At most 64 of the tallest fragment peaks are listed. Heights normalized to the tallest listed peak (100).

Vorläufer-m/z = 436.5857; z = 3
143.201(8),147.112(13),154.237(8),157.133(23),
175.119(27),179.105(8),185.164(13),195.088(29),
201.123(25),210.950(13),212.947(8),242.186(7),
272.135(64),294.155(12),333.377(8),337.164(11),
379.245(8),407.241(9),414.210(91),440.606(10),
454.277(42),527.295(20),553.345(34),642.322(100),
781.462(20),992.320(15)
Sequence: RN[Deamidated]AAIDLVGHLK, probability 99%
Mods: deamidation on N2
Species: Caenorhabditis elegans
Fragment ions: 147.112: y(1); 195.088: internal GH; 242.186: y(2)-H2O; 272.135: b(2); 294.155: internal VGH; 379.245: y(3)-H2O; 407.241: internal LVGH; 414.210: b(4); 454.277: y(4); 527.295: b(5); 553.345: y(5); 642.322: b(6); 781.462: y(7)

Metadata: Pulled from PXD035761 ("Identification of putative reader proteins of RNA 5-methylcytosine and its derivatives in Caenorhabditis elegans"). Species of origin: Caenorhabditis elegans. Sample conditions: material: whole worm lysate, RNA bait pulldown; time: gravid adult; medium: NGM plates with E. coli HB101. Cleaved with trypsin. Mass spectrometer: Q Exactive. Peaks come from MaxQuant's processed lists, in which most multiply charged fragments are given as 1+.